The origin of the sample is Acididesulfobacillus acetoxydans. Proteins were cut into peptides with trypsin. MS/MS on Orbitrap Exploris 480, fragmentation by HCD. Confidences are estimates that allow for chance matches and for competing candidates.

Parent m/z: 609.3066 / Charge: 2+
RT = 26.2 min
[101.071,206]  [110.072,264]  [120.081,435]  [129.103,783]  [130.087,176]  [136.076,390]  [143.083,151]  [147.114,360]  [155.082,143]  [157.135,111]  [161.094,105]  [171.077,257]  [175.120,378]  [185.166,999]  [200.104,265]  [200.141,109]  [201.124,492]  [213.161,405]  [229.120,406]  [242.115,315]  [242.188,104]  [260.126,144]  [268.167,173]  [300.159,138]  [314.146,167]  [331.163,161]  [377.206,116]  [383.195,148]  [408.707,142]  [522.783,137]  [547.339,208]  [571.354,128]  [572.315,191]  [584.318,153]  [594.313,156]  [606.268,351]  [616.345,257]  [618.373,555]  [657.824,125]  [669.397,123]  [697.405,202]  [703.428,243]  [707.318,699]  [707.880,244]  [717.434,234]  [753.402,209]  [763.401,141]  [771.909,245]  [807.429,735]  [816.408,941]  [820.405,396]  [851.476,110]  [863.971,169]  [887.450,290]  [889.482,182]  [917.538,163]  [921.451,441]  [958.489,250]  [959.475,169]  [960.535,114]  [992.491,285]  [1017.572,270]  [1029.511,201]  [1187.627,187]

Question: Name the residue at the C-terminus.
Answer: Arginine, written R.

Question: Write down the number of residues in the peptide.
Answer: Its length is 11 residues.

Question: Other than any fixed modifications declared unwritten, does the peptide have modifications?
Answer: No, nothing to report.

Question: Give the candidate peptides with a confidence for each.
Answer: {"STAAAPSYFFR": "confident, 99%"}

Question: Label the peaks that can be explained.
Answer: y6 816.408, Imm-F 120.081, Imm-Y 136.076, y1 175.120, b3-H2O 242.115, y7 887.450, b2-H2O 171.077, y8 958.489, y9 1029.511, b4 331.163, b3 260.126, y6 2+ 408.707, a2 161.094

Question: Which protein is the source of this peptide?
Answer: Anthranilate synthase (DEACI_2586, A0A8S0XC57), residues 167 to 177.